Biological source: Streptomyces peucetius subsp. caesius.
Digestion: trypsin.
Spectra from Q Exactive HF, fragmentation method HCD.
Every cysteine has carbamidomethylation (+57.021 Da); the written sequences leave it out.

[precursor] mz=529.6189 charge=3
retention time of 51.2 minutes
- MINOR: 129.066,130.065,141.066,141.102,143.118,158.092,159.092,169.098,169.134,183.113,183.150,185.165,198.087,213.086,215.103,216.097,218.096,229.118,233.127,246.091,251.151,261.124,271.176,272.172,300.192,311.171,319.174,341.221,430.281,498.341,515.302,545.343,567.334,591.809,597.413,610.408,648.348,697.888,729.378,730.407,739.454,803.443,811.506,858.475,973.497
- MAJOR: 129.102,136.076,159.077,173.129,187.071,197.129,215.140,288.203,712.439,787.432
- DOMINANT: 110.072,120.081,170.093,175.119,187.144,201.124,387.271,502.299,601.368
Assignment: TLQSLADAGEVDVLR [0.99]
PTMs: none
Calculated mass: 1585.8312 Da
Intensity explained: 36%
Bonds covered: 10 of 14
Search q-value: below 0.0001
Protein match: Transcriptional repressor (OGH68_11380, A0ABY6I4X4)
Location: 59-73
Neutral mass: 1585.835 Da
Annotation:
175.12	y1 +R
288.20	y2 +L
387.27	y3 +V
502.30	y4 +D
601.37	y5 +V
730.41	y6 +E
787.43	y7 +G
858.48	y8 +A
973.50	y9 +D
215.14	b2 +TL
729.38	b7
158.09	y1-17
271.18	y2-17
197.13	b2-18
187.14	a2